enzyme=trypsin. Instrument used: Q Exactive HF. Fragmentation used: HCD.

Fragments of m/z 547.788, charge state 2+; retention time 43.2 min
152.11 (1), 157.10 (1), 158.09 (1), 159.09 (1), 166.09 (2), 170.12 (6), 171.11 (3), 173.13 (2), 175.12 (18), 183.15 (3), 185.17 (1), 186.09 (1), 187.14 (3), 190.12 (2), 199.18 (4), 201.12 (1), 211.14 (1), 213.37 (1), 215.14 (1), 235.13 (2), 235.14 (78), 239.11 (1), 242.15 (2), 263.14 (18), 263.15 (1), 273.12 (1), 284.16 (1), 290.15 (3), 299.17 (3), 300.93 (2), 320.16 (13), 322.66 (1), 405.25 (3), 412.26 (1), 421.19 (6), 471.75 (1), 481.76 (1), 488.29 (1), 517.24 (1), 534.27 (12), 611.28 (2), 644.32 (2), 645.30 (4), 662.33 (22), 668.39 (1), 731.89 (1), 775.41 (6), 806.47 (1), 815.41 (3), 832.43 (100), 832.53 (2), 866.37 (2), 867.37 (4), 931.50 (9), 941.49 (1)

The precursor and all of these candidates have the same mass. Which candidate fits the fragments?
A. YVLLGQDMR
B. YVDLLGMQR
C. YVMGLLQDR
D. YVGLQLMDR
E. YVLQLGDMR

Pick D, YVGLQLMDR. Matched b and y fragment ions: 5 for A, 4 for B, 5 for C, 10 for D and 5 for E.

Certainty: 99%
Fragment ions: 157.10 -> internal-VG; 158.09 -> y1-NH3+; 171.11 -> internal-GL; 175.12 -> y1+; 235.14 -> a2+; 242.15 -> internal-LQ; 263.14 -> b2+; 273.12 -> y2-NH3+; 290.15 -> y2+; 299.17 -> internal-GLQ; 320.16 -> b3+; 322.66 -> y5-H2O++; 412.26 -> internal-GLQL; 421.19 -> y3+; 517.24 -> y4-NH3+; 534.27 -> y4+; 644.32 -> y5-H2O+; 645.30 -> y5-NH3+; 662.33 -> y5+; 775.41 -> y6+; 815.41 -> y7-NH3+; 832.43 -> y7+; 931.50 -> y8+